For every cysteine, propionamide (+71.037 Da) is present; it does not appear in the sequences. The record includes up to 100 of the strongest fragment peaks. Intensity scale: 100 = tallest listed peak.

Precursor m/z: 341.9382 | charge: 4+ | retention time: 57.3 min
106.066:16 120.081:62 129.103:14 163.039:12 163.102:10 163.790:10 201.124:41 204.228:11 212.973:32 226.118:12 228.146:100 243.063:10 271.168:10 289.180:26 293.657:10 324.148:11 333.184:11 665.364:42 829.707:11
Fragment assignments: 665.364 is y5, 333.184 is y5^2, 228.146 is b2, 163.102 is b3^2, 129.103 is y1-18, 120.081 is imm. F
Proposed sequence: RAPFDLFENKK (90%)
Elemental formula: C63H97N17O17
Precursor mass error: -0.8 ppm
Intensity explained: 53%
Backbone bonds with an ion: 3 of 10
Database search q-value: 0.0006
Order taken from the database: R1-A2, F4-L6, F7-K11

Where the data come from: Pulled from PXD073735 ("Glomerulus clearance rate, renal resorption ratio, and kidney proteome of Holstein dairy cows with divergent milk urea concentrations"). The analysed material came from Bos taurus. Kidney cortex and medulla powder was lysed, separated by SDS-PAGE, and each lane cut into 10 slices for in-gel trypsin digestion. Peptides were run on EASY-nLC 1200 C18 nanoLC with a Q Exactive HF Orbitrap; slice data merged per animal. The sample: strain: German Holstein; material: kidney cortex and medulla; medium: total mixed ration, 15% crude protein. Proteins were proteolysed with trypsin. Acquisition was done on Q Exactive HF.